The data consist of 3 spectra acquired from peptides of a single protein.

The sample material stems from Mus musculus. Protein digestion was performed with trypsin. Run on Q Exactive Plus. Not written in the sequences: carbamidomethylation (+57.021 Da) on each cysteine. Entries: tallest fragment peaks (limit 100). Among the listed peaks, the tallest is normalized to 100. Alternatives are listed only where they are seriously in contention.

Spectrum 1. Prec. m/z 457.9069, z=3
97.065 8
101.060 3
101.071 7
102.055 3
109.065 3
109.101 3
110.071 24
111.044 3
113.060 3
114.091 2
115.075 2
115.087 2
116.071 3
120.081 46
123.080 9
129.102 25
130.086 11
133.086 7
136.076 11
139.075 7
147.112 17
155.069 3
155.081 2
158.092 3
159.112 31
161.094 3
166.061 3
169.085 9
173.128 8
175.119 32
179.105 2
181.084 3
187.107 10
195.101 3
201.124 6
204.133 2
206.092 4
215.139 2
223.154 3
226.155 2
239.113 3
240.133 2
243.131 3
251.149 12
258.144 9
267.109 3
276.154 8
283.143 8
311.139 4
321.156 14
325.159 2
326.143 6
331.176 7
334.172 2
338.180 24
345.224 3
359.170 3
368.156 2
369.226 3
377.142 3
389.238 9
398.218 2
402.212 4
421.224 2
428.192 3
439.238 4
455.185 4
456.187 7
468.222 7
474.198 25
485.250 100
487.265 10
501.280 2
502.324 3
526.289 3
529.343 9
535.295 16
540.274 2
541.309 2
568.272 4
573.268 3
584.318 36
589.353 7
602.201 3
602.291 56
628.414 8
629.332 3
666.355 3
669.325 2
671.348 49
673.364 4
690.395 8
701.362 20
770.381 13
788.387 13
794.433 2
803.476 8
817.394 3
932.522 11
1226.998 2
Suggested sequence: KPGGFDVSVFYR (almost certain)
Annotated peaks: {"y(1)": 175.12, "y(2)": 338.18, "y(3)": 485.25, "y(3)++": 243.13, "y(4)": 584.32, "y(5)": 671.35, "b(2)": 226.16, "b(5)": 487.27, "b(6)": 602.29, "b(7)": 701.36, "b(8)": 788.39, "y(1)-NH3": 158.09, "y(2)-NH3": 321.16, "y(3)-NH3": 468.22, "b(3)-H2O++": 133.09, "b(8)-H2O": 770.38, "a(7)": 673.36, "int(PG)": 155.08, "int(VS-CO)": 159.11, "int(VS)": 187.11, "int(FY-CO)": 283.14, "int(FY)": 311.14, "int(SVF)": 334.17, "int(PGGF)": 359.17, "int(GGFD)": 377.14, "int(PGGFD)": 474.20, "int(PGGFDV)": 573.27, "imm. F": 120.08, "imm. Y": 136.08}
Probable co-eluting peptide: LSTHELTSLLEK [z=3] - y(1) 147.11, b(2) 201.12, y(2) 276.15, y(3) 389.24, y(4) 502.32, b(5) 568.27, y(5) 589.35, y(8) 932.52

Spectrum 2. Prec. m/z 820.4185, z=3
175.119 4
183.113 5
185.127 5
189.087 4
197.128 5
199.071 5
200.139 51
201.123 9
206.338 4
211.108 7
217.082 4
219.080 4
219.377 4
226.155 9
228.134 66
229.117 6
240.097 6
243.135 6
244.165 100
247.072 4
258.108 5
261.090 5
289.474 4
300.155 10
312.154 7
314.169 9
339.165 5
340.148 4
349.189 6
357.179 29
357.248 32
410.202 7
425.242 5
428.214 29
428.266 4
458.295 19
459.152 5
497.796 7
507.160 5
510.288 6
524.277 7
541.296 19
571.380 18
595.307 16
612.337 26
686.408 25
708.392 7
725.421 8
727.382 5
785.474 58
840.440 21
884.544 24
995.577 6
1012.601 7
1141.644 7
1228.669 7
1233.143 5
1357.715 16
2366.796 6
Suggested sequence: NLEALALDMMESEQVVDLTLPK (almost certain)
Annotated peaks: {"y(2)": 244.17, "y(3)": 357.25, "y(4)": 458.30, "y(5)": 571.38, "y(6)": 686.41, "y(7)": 785.47, "y(8)": 884.54, "y(9)": 1012.60, "y(10)": 1141.64, "y(11)": 1228.67, "y(12)": 1357.72, "b(2)": 228.13, "b(3)": 357.18, "b(4)": 428.21, "b(5)": 541.30, "b(6)": 612.34, "b(7)": 725.42, "b(8)": 840.44, "y(2)-H2O": 226.16, "y(9)-NH3": 995.58, "y(9)-H2O++": 497.80, "b(2)-NH3": 211.11, "b(3)-H2O": 339.17, "b(3)-NH3": 340.15, "b(4)-H2O": 410.20, "b(5)-NH3": 524.28, "b(6)-NH3": 595.31, "b(7)-NH3": 708.39, "a(2)": 200.14, "int(AL)": 185.13, "int(ES-CO)": 189.09, "int(ES-H2O)": 199.07, "int(LD-CO)": 201.12, "int(ES)": 217.08, "int(LD)": 229.12, "int(EQ-H2O)": 240.10, "int(LE)": 243.14, "int(EQ)": 258.11, "int(ME)": 261.09, "int(ALD)": 300.16, "int(LEA)": 314.17, "int(DMME)": 507.16}

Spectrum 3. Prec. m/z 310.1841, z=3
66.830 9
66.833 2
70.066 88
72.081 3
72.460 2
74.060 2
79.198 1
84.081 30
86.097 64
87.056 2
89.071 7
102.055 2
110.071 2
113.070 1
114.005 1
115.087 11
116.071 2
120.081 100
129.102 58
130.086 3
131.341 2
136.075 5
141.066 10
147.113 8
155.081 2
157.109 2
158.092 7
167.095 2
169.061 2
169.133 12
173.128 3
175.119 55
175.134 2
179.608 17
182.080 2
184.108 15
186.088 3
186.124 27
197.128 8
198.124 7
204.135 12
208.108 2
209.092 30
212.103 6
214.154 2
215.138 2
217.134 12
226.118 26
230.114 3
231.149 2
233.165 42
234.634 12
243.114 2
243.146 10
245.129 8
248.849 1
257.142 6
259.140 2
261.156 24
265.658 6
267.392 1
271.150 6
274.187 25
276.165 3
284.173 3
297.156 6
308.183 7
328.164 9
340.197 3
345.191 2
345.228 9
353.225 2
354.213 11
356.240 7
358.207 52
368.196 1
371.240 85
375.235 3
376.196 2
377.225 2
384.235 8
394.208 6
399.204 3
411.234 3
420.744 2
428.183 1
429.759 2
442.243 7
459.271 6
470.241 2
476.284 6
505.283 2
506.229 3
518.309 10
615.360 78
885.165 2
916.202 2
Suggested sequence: ANKPFPVR (almost certain)
Annotated peaks: {"y(1)": 175.12, "y(2)": 274.19, "y(3)": 371.24, "y(3)++": 186.12, "y(4)": 518.31, "y(5)": 615.36, "y(5)++": 308.18, "b(2)": 186.09, "b(4)": 411.23, "y(1)-H2O": 157.11, "y(3)-NH3": 354.21, "y(7)-NH3++": 420.74, "b(2)-NH3": 169.06, "b(3)-NH3": 297.16, "b(4)-NH3": 394.21, "a(2)": 158.09, "int(PV-CO)": 169.13, "int(PV)": 197.13, "int(PF-CO)": 217.13, "int(NK)": 243.15, "int(PF)": 245.13, "int(NKP)": 340.20, "imm. P": 70.07, "imm. V": 72.08, "imm. K-NH3": 84.08, "imm. N": 87.06, "imm. F": 120.08}

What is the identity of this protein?
X-ray repair cross-complementing protein 6 (Xrcc6, P23475).

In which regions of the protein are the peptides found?
KPGGFDVSVFYR (205-216), ANKPFPVR (278-285), NLEALALDMMESEQVVDLTLPK (487-508).

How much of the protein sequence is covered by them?
7%, that is 42 of 608 residues.